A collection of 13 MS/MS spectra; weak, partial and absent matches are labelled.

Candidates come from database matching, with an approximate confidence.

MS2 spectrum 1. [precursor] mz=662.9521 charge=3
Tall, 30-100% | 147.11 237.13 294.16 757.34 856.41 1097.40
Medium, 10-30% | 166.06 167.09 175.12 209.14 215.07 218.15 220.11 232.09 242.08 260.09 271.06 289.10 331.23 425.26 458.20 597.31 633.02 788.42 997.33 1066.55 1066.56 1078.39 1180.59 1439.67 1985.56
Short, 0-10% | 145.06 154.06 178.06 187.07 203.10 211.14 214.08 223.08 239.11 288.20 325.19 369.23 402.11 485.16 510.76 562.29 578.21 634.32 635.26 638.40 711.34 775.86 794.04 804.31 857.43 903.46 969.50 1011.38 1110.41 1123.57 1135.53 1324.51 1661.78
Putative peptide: [Carbamidomethyl]-DSC[Carbamidomethyl]QGDSGGPLVC[Carbamidomethyl]GDHLR
Chance of being right: 0.60
Runners-up: D[Carbamidomethyl]SC[Carbamidomethyl]QGDSGGPLVC[Carbamidomethyl]GDHLR (confidence 0.10); none of these (confidence 0.30)
These differ only in where the modification sits.
Measured neutral mass: 1985.834 Da
Fragment assignments for the first candidate: 145.06 a1 | 175.12 y1 | 211.14 int(PL) | 232.09 a2 | 242.08 b2-H2O | 260.09 b2 | 288.20 y2 | 289.10 int(C[Carbamidomethyl]Q) | 325.19 int(GGPL) | 402.11 b3-H2O | 425.26 y3 | 562.29 y10 2+ | 597.31 y5 | 634.32 y12 2+ | 711.34 y14-H2O 2+ | 757.34 y6 | 775.86 y15-NH3 2+ | 856.41 y7 | 969.50 y8 | 1066.55 y9 | 1123.57 y10 | 1180.59 y11 | 1439.67 y14

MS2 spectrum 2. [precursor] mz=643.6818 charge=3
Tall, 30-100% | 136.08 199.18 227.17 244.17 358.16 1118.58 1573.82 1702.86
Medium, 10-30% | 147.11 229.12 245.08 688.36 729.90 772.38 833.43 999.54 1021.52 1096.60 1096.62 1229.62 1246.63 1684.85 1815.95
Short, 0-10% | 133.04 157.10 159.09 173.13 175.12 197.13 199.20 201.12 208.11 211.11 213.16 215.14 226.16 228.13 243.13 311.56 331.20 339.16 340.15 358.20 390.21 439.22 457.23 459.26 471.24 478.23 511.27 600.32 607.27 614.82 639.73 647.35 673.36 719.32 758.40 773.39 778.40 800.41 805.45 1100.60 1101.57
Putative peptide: unidentified
Measured neutral mass: 1928.024 Da

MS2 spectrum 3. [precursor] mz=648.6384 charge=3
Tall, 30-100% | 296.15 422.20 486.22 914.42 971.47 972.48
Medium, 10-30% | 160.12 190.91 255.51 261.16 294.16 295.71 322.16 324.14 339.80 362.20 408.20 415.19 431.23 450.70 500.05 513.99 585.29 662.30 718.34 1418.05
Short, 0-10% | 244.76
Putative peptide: HRHPDEAAFFDTASTGK[Carbamidomethyl]
Chance of being right: 0.35
Runners-up: none of these (confidence 0.65)
Measured neutral mass: 1942.893 Da
Fragment assignments: 261.16 y2 | 294.16 b2 | 322.16 b5 2+ | 362.20 y3 | 422.20 b7 2+ | 431.23 b3 | 662.30 b11 2+ | 718.34 y7-H2O | 914.42 b8

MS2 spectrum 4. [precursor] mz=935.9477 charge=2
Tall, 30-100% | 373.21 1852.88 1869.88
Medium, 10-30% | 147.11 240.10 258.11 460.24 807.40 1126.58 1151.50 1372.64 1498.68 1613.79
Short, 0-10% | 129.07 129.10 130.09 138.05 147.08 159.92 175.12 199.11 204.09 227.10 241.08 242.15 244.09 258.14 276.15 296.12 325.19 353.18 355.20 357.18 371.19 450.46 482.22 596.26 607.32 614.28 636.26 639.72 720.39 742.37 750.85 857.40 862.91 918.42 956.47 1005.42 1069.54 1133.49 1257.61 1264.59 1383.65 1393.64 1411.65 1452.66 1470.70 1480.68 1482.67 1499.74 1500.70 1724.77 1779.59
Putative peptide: EQLQDMGLVDLFSPEK and a sodium ion in place of a proton (+21.982 Da), position not fixed by the fragments
Chance of being right: 0.90
Measured neutral mass: 1869.881 Da
Fragment assignments: 129.10 y1-H2O | 130.09 y1-NH3 | 147.11 y1 | 199.11 int(PE-CO) | 227.10 int(PE) | 240.10 b2-H2O | 241.08 b2-NH3 | 242.15 int(QL) | 244.09 int(QD) | 258.11 b2 | 258.14 y2-H2O | 276.15 y2 | 353.18 b3-H2O | 355.20 y3-H2O | 357.18 int(LQD) | 371.19 b3 | 373.21 y3 | 460.24 y4 | 482.22 b4-NH3 | 596.26 b5-H2O | 614.28 b5 | 720.39 y6 | 750.85 y13 2+ | 807.40 y14 2+ | 857.40 y7 | 862.91 y15-NH3 2+ | 956.47 y8 | 1069.54 y9 | 1126.58 y10 | 1133.49 b10-H2O | 1151.50 b10 | 1257.61 y11 | 1264.59 b11 | 1372.64 y12 | 1383.65 a12 | 1393.64 b12-H2O | 1411.65 b12 | 1480.68 b13-H2O | 1482.67 y13-H2O | 1498.68 b13 | 1500.70 y13 | 1613.79 y14 | 1724.77 b15

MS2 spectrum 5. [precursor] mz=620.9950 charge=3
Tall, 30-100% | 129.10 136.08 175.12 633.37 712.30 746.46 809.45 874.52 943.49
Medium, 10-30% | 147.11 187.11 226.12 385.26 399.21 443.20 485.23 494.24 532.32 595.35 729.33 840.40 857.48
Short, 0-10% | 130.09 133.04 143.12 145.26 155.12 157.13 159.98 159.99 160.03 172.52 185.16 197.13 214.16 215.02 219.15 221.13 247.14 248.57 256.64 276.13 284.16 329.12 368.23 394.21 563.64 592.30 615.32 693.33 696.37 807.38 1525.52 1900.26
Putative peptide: [Carbamidomethyl]-DNRPGDKFQLTFPLR
Chance of being right: 0.50
Runners-up: D[Carbamidomethyl]NRPGDKFQLTFPLR (confidence 0.20); none of these (confidence 0.30)
These differ only in where the modification sits.
Measured neutral mass: 1859.963 Da
Fragment assignments for the first candidate: 175.12 y1 | 276.13 int(FQ) | 368.23 y3-NH3 | 385.26 y3 | 443.20 b3 | 485.23 b8-H2O 2+ | 494.24 b8 2+ | 532.32 y4 | 615.32 parent-NH3 3+ | 633.37 y5 | 712.30 b6 | 746.46 y6 | 840.40 b7 | 874.52 y7

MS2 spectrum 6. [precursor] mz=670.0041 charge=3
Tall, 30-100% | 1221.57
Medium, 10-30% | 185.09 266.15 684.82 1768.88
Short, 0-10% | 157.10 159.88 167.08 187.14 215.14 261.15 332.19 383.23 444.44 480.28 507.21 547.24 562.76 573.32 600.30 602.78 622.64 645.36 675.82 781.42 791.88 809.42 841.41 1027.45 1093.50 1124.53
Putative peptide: AAPSVTLFPPSSEELQANK with a sodium ion in place of a proton (+21.982 Da) (unlocalised)
Chance of being right: 0.90
Measured neutral mass: 2006.990 Da
Fragment assignments: 157.10 int(PS-CO) | 167.08 int(PS-H2O) | 185.09 int(PS) | 187.14 int(TL-CO) | 215.14 int(TL) | 261.15 y2 | 332.19 y3 | 562.76 y10 2+ | 602.78 y11-NH3 2+ | 622.64 y17 3+ | 645.36 int(PSVTLF) | 675.82 y12-H2O 2+ | 684.82 y12 2+ | 791.88 y14 2+ | 841.41 y15 2+ | 1027.45 y9 | 1124.53 y10 | 1221.57 y11 | 1768.88 y16

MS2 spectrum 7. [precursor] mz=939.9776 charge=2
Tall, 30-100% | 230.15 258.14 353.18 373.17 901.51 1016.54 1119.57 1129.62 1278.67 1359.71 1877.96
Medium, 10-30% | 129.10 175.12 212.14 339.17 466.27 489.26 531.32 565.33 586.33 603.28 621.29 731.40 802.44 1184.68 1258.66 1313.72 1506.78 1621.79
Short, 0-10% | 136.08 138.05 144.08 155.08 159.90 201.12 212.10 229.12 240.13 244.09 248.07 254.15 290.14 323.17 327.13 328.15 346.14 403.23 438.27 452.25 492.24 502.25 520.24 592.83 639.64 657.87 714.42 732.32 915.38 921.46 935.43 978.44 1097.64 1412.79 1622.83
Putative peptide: [Carbamidomethyl]-SLDFTELDVAAEKIDR
Chance of being right: 0.70
Runners-up: none of these (confidence 0.30)
Measured neutral mass: 1877.941 Da
Fragment assignments: 175.12 y1 | 201.12 int(LD-CO) | 229.12 int(LD) | 230.15 a2 | 240.13 b2-H2O | 258.14 b2 | 290.14 y2 | 373.17 b3 | 403.23 y3 | 492.24 a4 | 520.24 b4 | 531.32 y4 | 603.28 b5-H2O | 621.29 b5 | 731.40 y6 | 732.32 b6-H2O | 802.44 y7 | 901.51 y8 | 978.44 b8 | 1016.54 y9 | 1129.62 y10 | 1258.66 y11 | 1359.71 y12 | 1506.78 y13 | 1621.79 y14

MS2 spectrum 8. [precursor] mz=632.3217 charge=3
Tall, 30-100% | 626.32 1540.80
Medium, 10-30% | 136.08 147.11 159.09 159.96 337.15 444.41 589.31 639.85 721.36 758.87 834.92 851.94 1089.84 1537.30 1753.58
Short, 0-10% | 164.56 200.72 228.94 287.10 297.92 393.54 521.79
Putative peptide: EPQVYTLPPSRDELTK with a sodium ion in place of a proton (+21.982 Da); the site is not settled
Chance of being right: 0.40
Runners-up: none of these (confidence 0.60)
Measured neutral mass: 1893.943 Da
Fragment assignments: 136.08 Imm-Y | 147.11 y1 | 337.15 b3-H2O | 589.31 y10 2+ | 626.32 parent-H2O 3+ | 639.85 y11 2+ | 721.36 y12 2+ | 758.87 b13-H2O 2+ | 834.92 y14 2+ | 1540.80 y13

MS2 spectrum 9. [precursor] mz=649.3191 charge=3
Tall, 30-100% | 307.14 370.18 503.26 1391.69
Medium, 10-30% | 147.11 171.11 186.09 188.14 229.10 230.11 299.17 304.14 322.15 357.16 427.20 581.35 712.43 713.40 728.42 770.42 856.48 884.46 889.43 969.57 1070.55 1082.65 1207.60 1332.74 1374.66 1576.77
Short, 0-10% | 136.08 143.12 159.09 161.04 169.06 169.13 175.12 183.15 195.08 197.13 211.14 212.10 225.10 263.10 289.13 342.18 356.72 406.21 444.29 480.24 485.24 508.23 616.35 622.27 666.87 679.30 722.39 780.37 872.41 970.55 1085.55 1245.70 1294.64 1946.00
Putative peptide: not identified
Measured neutral mass: 1944.935 Da

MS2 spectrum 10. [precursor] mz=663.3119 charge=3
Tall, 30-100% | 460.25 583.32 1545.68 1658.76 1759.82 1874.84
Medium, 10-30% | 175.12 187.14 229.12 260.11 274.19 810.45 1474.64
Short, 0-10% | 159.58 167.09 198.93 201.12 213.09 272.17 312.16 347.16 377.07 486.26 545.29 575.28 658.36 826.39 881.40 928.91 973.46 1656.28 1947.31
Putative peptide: IDTIAADESFTQVDIGDR with a sodium ion in place of a proton (+21.982 Da) (unlocalised)
Chance of being right: 0.90
Measured neutral mass: 1986.914 Da
Fragment assignments: 175.12 y1 | 201.12 a2 | 229.12 b2 | 312.16 b3-H2O | 347.16 y3 | 460.25 y4 | 575.28 y5 | 928.91 y17-H2O 2+ | 1474.64 y13 | 1545.68 y14 | 1658.76 y15 | 1759.82 y16 | 1874.84 y17

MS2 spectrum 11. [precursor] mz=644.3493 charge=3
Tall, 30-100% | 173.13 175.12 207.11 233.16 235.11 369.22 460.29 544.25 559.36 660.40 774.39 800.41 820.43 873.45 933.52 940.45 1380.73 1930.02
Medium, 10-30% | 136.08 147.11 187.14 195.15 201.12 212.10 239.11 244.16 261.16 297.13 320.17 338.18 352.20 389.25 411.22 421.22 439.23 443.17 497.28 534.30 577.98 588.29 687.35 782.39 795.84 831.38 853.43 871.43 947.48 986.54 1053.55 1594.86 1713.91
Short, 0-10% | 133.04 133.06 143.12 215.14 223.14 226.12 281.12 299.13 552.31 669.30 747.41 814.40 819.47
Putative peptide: FLATTPNSLLVSW[Trp->Kynurenin]QPPR
Chance of being right: 0.90
Precursor mass error: -2.7 ppm
Bond coverage: 9 of 16
Measured neutral mass: 1930.026 Da
Fragment assignments: 175.12 y1 | 233.16 a2 | 261.16 b2 | 281.12 int(PNS-H2O) | 299.13 int(PNS) | 352.20 y3-NH3 | 369.22 y3 | 497.28 y4 | 534.30 b5 | 687.35 y5 | 774.39 y6 | 814.40 b8-H2O | 873.45 y7 | 986.54 y8 | 1380.73 y12-NH3

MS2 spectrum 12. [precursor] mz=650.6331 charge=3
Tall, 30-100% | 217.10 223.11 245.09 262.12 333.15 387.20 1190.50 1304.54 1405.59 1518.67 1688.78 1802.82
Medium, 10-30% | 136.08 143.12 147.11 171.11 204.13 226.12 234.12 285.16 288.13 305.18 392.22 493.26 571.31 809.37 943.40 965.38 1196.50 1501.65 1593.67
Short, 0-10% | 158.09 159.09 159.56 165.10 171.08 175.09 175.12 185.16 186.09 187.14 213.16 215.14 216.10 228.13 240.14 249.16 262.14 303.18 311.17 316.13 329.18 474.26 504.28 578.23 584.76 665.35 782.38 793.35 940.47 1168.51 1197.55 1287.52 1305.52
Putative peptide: unidentified
Measured neutral mass: 1948.877 Da

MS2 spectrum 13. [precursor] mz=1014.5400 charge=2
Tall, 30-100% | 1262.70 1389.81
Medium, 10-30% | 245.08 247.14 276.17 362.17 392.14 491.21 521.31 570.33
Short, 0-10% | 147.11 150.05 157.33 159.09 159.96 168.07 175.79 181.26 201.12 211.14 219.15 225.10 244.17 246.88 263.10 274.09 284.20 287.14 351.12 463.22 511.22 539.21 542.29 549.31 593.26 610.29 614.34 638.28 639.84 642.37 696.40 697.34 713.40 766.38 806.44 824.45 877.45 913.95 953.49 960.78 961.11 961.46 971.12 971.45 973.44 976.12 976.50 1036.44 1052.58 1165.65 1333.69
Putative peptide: VFDEFKPLVEEPQN[Ammonia-loss]LIK
Chance of being right: 0.45
Runners-up: VFDEFKPLVEEPQ[Ammonia-loss]NLIK (confidence 0.30); none of these (confidence 0.25)
These differ only in where the modification sits.
Measured neutral mass: 2027.065 Da
Fragment assignments for the first candidate: 147.11 y1 | 211.14 int(PL) | 219.15 a2 | 245.08 int(DE) | 247.14 b2 | 263.10 int(FD) | 276.17 int(FK) | 362.17 b3 | 392.14 int(FDE) | 463.22 a4 | 491.21 b4 | 539.21 int(FDEF) | 549.31 int(PQN[Ammonia-loss]LI) | 610.29 a5 | 638.28 b5 | 766.38 b6 | 806.44 y7-H2O | 824.45 y7 | 953.49 y8 | 976.50 b8 | 1052.58 y9 | 1165.65 y10 | 1262.70 y11 | 1333.69 b11

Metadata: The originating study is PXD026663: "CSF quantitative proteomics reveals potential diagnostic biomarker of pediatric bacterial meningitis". Species of origin: Homo sapiens. Proteins were digested with trypsin. Spectra were acquired on Q Exactive. Peaks come from MaxQuant's processed lists, in which most multiply charged fragments are given as 1+.